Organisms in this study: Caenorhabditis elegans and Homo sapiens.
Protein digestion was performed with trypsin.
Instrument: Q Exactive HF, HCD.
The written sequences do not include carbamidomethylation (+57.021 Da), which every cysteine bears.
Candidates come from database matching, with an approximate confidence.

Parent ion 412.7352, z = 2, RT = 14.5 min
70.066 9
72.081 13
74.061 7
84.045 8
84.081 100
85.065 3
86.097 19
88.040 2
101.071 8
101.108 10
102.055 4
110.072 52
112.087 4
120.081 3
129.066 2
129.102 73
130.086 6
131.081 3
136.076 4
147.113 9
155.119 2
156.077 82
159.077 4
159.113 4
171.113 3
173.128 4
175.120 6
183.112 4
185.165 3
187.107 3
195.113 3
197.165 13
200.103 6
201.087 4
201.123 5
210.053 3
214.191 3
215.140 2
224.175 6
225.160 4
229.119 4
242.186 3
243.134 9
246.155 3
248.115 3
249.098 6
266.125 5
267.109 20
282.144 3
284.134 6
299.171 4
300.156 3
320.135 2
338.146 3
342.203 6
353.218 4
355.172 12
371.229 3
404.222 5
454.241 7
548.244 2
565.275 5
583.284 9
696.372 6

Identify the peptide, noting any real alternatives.
* KLEVAQH | secure

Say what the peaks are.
[(156.077, "y1"), (284.134, "y2"), (355.172, "y3"), (454.241, "y4"), (583.284, "y5"), (696.372, "y6"), (242.186, "b2"), (371.229, "b3"), (266.125, "y2-H2O"), (267.109, "y2-NH3"), (338.146, "y3-NH3"), (565.275, "y5-H2O"), (224.175, "b2-H2O"), (225.160, "b2-NH3"), (353.218, "b3-H2O"), (101.108, "a1"), (214.191, "a2"), (404.222, "prec-NH3++"), (171.113, "internal VA"), (200.103, "internal AQ"), (201.123, "internal EV-CO"), (215.140, "internal LE-CO"), (229.119, "internal EV"), (243.134, "internal LE"), (282.144, "internal EVA-H2O"), (299.171, "internal VAQ"), (300.156, "internal EVA"), (342.203, "internal LEV"), (72.081, "Imm-V"), (84.045, "Imm-E-H2O"), (84.081, "Imm-K-NH3"), (86.097, "Imm-L/I"), (101.071, "Imm-Q"), (102.055, "Imm-E"), (110.072, "Imm-H")]

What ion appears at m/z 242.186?
m/z 242.186 corresponds to b2, i.e. the first 2 residues (KL), charge 1+.